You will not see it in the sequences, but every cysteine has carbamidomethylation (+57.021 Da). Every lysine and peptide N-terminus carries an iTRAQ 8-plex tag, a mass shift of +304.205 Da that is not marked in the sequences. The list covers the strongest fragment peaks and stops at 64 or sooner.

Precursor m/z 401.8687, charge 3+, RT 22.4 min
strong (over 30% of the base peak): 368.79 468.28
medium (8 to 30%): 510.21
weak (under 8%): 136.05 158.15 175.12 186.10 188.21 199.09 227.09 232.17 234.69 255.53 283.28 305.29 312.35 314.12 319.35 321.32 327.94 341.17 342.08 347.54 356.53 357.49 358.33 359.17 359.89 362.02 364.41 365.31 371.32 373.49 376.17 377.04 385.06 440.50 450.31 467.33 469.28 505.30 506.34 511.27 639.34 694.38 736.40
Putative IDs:
  YPEYDGR	confident
Calculated monoisotopic mass: 1202.5875 Da | Precursor mass error: -2.6 ppm | Explained intensity: 75% | Cleavages seen: 4 of 6 | Residues whose order the peaks leave open: Y4-G6
Fragment ions:
ion	m/z
imm(Y)	136.05
y1-NH3+	158.15
y1+	175.12
y4++	255.53
y6++	368.79
b1+	468.28
b1+ isotope	469.28
y4+	510.21
y4+ isotope	511.27
y5+	639.34
y6+	736.40

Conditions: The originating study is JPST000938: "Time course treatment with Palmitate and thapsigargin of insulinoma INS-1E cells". Taxonomy: Rattus rattus. Sample conditions: material: INS-1E insulinoma cells; strain: INS-1E. The peptides result from digestion with trypsin. MS instrument: LTQ Orbitrap Velos | fragmentation: CID. Fragments were measured at unit resolution, so match them within 0.5 m/z.